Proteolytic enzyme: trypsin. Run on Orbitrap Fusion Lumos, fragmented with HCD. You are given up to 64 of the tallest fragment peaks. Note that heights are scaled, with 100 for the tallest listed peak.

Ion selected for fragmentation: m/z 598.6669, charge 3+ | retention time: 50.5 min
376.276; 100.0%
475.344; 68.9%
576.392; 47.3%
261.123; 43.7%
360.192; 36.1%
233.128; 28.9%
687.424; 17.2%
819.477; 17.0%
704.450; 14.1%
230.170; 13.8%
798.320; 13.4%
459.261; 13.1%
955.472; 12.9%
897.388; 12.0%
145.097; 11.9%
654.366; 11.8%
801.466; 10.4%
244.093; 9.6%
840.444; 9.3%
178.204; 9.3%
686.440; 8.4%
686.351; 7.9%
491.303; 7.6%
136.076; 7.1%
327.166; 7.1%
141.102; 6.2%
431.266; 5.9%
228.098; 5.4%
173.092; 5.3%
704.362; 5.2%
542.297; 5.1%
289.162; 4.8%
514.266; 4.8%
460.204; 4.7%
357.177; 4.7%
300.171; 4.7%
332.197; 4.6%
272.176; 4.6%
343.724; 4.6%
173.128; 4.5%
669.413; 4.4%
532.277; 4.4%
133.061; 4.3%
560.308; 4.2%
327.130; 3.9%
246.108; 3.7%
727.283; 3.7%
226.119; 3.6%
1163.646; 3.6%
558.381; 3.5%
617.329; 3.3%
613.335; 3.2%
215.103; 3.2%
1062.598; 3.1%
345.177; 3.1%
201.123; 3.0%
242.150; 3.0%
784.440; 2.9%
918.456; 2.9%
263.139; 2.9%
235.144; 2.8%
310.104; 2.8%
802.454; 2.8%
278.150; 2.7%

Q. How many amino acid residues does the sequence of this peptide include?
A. A total of 15 residues.

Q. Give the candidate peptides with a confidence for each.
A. TAPYVVTGSVDQTVK[+229.1629] (99%)

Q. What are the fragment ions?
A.
| m/z | ion |
|---|---|
| 376.28 | y1 |
| 475.34 | y2 |
| 576.39 | y3 |
| 704.45 | y4 |
| 819.48 | y5 |
| 1062.60 | y8 |
| 1163.65 | y9 |
| 173.09 | b2 |
| 532.28 | b5 |
| 558.38 | y3-H2O |
| 686.44 | y4-H2O |
| 687.42 | y4-NH3 |
| 343.72 | y4-H2O^2 |
| 801.47 | y5-H2O |
| 802.45 | y5-NH3 |
| 514.27 | b5-H2O |
| 613.34 | b6-H2O |
| 145.10 | a2 |
| 242.15 | a3 |
| 173.13 | int. VT-CO |
| 201.12 | int. VT |
| 215.10 | int. VD |
| 228.10 | int. TGS-H2O |
| 233.13 | int. PY-CO |
| 235.14 | int. YV-CO |
| 244.09 | int. DQ |
| 246.11 | int. TGS |
| 261.12 | int. PY |
| 263.14 | int. YV |
| 345.18 | int. VTGS |
| 360.19 | int. PYV |
| 459.26 | int. PYVV |
| 560.31 | int. PYVVT |
| 617.33 | int. PYVVTG |
| 136.08 | imm Y |
| 230.17 | cleaved tag |